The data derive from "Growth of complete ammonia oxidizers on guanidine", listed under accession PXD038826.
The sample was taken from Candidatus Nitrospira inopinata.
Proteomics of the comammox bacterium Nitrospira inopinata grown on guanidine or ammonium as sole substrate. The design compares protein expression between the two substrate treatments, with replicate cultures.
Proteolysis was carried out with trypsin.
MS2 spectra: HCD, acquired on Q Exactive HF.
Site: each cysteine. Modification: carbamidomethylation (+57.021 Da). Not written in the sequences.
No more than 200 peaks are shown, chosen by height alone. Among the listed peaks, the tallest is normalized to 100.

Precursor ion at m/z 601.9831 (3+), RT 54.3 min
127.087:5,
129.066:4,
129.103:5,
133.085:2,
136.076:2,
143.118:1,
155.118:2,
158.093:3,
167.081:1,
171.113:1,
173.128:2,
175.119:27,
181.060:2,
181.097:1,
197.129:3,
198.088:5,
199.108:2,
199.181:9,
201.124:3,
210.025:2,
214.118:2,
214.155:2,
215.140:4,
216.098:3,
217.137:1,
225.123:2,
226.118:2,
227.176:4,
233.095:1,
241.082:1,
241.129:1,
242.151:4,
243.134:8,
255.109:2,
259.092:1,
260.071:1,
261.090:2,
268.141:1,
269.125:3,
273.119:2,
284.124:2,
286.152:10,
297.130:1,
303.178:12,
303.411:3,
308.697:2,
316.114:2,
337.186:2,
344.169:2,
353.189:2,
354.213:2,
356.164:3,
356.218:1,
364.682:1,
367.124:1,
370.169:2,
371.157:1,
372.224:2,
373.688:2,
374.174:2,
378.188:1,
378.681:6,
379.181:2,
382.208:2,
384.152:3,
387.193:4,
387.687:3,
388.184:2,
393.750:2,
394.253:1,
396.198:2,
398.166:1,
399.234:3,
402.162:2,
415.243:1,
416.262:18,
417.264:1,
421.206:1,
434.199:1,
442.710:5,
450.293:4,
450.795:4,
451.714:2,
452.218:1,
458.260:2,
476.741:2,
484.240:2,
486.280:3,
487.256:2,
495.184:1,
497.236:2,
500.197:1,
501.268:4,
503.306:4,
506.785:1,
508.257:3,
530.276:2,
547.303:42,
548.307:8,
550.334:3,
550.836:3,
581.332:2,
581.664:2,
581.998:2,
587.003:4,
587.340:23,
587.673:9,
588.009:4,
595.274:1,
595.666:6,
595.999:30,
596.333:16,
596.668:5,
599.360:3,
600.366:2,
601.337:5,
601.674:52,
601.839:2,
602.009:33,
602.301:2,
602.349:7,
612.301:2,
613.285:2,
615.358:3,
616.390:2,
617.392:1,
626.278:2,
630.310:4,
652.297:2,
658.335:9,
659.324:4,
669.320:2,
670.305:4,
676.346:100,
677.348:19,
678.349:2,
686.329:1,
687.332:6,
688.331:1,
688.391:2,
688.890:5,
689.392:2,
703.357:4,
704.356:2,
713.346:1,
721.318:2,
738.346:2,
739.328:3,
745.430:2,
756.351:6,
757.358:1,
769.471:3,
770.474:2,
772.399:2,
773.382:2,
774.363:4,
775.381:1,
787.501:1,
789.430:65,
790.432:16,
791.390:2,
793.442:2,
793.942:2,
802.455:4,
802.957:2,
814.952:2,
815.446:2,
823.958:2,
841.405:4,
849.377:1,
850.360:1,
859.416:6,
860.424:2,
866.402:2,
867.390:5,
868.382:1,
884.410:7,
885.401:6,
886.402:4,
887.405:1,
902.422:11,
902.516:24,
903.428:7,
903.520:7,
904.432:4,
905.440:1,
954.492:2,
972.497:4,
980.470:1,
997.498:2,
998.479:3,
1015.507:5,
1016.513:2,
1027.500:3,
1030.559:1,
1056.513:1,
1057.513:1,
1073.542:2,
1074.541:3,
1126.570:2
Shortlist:
- (+43.01)-LSKEEGSQLIEMLQR (confidence 50%)
- LSK(+43.01)EEGSQLIEMLQR (confidence 35%)
Protein match: Uncharacterized protein (NITINOP_2115, A0A0S4KTI3)
Organism: Candidatus Nitrospira
Neutral mass: 1802.927 Da
Ions assigned (first sequence): 129.103 -> a1, 158.093 -> y1-NH3, 175.119 -> y1, 198.088 -> int. SQ-H2O, 199.181 -> int. LI-CO, 214.155 -> int. QL-CO, 215.140 -> int. IE-CO, 216.098 -> int. SQ, 225.123 -> int. IE-H2O, 226.118 -> b2-H2O, 227.176 -> int. LI, 233.095 -> int. EM-CO, 241.082 -> int. EE-H2O, 242.151 -> int. QL, 243.134 -> int. IE, 255.109 -> int. GSQ-H2O, 259.092 -> int. EE, 261.090 -> int. EM, 273.119 -> int. GSQ, 286.152 -> y2-NH3, 303.178 -> y2, 316.114 -> int. EEG, 344.169 -> b6^2, 354.213 -> b3-H2O, 356.164 -> int. IEM-H2O, 356.218 -> int. LIE, 372.224 -> b3, 374.174 -> int. IEM, 378.681 -> b7-H2O^2, 379.181 -> b7-H2O^2+i, 387.687 -> b7^2, 399.234 -> y3-NH3, 402.162 -> int. EGSQ, 416.262 -> y3, 417.264 -> y3+i, 442.710 -> b8-H2O^2, 451.714 -> b8^2, 452.218 -> b8^2+i, 484.240 -> b4-NH3, 487.256 -> int. LIEM, 501.268 -> b4, 506.785 -> y8-H2O^2, 508.257 -> b9^2, 530.276 -> y4-NH3, 547.303 -> y4, 548.307 -> y4+i, 612.301 -> b5-H2O, 613.285 -> b5-NH3, 630.310 -> b5, 658.335 -> y5-H2O, 659.324 -> y5-NH3, 669.320 -> b6-H2O, 670.305 -> b6-NH3, 676.346 -> y5, 677.348 -> y5+i, 678.349 -> y5+2i, 686.329 -> b12-NH3^2, 687.332 -> b6, 688.331 -> b6+i, 756.351 -> b7-H2O, 757.358 -> b7-H2O+i, 772.399 -> y6-NH3, 774.363 -> b7, 789.430 -> y6, 790.432 -> y6+i, 884.410 -> b8-H2O, 885.401 -> b8-NH3, 886.402 -> b8-NH3+i, 887.405 -> b8-NH3+2i, 902.422 -> b8, 902.516 -> y7, 903.428 -> b8+i, 903.520 -> y7+i, 904.432 -> b8+2i, 905.440 -> b8+3i, 997.498 -> b9-H2O, 998.479 -> b9-NH3, 1015.507 -> b9, 1016.513 -> b9+i